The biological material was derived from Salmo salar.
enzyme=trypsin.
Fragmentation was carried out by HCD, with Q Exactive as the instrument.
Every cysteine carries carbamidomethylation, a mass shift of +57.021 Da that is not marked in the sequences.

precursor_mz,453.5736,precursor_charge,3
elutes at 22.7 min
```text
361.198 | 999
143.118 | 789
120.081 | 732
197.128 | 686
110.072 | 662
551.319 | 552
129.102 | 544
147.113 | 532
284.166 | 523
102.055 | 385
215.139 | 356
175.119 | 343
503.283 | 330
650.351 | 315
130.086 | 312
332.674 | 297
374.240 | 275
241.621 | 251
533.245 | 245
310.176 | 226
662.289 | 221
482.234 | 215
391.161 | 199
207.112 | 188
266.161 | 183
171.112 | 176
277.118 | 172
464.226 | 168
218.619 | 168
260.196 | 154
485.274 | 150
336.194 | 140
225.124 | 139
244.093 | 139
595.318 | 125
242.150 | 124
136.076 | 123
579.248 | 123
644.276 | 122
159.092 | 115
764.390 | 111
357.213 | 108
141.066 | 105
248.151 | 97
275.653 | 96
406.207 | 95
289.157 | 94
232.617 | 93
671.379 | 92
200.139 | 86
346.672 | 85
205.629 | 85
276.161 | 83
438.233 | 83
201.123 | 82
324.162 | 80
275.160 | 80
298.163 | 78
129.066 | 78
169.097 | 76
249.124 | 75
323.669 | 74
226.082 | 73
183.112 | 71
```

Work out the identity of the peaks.
Imm-E (102.055) | Imm-H (110.072) | Imm-F (120.081) | y1-H2O (129.102) | y1-NH3 (130.086) | y1 (147.113) | b4-H2O++ (232.617) | b4++ (241.621) | b2-H2O (248.151) | y2 (260.196) | b2 (266.161) | b5-H2O++ (289.157) | b5++ (298.163) | b6-NH3++ (346.672) | y3-NH3 (357.213) | y3 (374.240) | int NFE (391.161) | b4-H2O (464.226) | b4 (482.234) | y4-H2O (485.274) | y4 (503.283) | b5 (595.318) | y5 (650.351) | y6 (764.390)

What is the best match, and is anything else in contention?
HKTDLNFENLK - 99%

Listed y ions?
y1, y2, y3, y4, y5 and y6.

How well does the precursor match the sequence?
The error is 0.0 ppm relative to the theoretical m/z of 453.5736.

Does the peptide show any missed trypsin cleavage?
The sequence shows 1: after K2.